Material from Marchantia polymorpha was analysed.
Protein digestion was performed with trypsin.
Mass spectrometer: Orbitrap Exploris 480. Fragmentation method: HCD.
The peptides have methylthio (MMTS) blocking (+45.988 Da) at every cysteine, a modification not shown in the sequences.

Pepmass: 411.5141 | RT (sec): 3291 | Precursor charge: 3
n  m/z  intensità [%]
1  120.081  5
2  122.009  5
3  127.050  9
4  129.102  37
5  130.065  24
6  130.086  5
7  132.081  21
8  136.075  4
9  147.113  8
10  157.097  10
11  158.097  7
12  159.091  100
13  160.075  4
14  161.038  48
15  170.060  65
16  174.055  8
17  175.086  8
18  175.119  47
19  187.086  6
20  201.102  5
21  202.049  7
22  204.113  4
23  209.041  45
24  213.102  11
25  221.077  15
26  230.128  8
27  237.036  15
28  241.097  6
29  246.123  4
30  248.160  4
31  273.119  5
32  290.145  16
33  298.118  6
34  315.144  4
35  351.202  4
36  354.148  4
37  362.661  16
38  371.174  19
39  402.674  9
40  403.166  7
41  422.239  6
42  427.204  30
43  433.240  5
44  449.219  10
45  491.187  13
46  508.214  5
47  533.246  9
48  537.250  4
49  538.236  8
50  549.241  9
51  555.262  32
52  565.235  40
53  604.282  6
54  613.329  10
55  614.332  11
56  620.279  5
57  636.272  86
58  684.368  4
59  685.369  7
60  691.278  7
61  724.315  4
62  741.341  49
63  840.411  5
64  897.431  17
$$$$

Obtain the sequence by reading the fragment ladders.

Precursor neutral mass is 1231.520 Da (m/z 411.5141, charge state 3+).

y fragments, read from the C-terminus, starting with one water and one proton (19.018):
y1 175.119: +156.101 = R
y2 290.145: +115.026 = D
y3 427.204: +137.059 = H
y4 555.262: +128.058 = Q
y5 741.341: +186.079 = W
y6 840.411: +99.070 = V
y7 897.431: +57.020 = G
MH+ exceeds the last y ion by 335.10, corresponding to an unread stretch

Sequence with mass gaps: [gap 335.10]GVWQHDR.

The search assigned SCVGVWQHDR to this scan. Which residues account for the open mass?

The gap of 335.10 is SC[Methylthio]V, calculated 335.097.
Whole peptide: calculated 1231.523 Da, measured 1231.520.

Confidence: 0.99
Matched peaks: 129.102 = int. VG-CO | 157.097 = int. VG | 159.091 = imm(W) | 175.119 = y1 | 209.041 = a2 | 237.036 = b2 | 273.119 = y2-NH3 | 290.145 = y2 | 315.144 = int. WQ | 362.661 = y5-NH3^2 | 371.174 = y5^2 | 427.204 = y3 | 449.219 = y7^2 | 537.250 = y4-H2O | 538.236 = y4-NH3 | 555.262 = y4 | 724.315 = y5-NH3 | 741.341 = y5 | 840.411 = y6 | 897.431 = y7